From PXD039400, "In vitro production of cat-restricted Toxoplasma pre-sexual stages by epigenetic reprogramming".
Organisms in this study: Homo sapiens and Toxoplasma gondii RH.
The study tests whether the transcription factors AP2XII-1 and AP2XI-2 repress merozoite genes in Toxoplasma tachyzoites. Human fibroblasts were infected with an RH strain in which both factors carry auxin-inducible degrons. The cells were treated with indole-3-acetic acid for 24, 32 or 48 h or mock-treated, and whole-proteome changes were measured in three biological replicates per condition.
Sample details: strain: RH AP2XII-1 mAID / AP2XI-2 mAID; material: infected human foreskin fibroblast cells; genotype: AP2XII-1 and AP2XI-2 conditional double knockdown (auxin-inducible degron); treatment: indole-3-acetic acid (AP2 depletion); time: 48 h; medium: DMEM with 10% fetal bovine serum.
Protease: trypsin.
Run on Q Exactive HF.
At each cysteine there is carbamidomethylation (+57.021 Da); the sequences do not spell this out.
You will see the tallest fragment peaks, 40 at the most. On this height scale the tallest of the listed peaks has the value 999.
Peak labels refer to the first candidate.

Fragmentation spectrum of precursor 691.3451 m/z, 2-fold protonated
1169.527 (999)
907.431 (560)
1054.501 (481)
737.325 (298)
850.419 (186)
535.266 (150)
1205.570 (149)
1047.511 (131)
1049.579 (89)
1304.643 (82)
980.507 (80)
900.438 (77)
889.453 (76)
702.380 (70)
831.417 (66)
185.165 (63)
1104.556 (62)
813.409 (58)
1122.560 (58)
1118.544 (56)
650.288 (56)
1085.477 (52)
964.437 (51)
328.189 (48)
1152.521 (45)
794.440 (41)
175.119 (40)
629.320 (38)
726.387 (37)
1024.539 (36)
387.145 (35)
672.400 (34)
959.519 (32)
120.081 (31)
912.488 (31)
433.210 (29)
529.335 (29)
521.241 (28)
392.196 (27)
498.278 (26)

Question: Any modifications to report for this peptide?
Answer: No, there is none to report.

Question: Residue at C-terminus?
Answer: Residue: arginine (R).

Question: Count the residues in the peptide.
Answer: 12 residues in total.

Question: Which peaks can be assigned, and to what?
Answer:
175.119 y1
535.266 y4
650.288 y5
737.325 y6
907.431 y8
1054.501 y9
1169.527 y10
328.189 b3
185.165 a2
433.210 int. IDFG
120.081 Imm-F

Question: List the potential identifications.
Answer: VIDFGLSDTMQR, very high, 99%

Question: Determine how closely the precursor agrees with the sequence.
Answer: theoretical_mz=691.3427; error=+3.5 ppm.

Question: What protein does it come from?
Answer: non-specific serine/threonine protein kinase (BN1205_006910, V4ZJW8, Toxoplasma gondii), residues 327 to 338.

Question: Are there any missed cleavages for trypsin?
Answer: None.

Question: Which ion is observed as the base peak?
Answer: m/z 1169.527 is assigned as y10, that is, the last 10 residues (DFGLSDTMQR), charge 1+.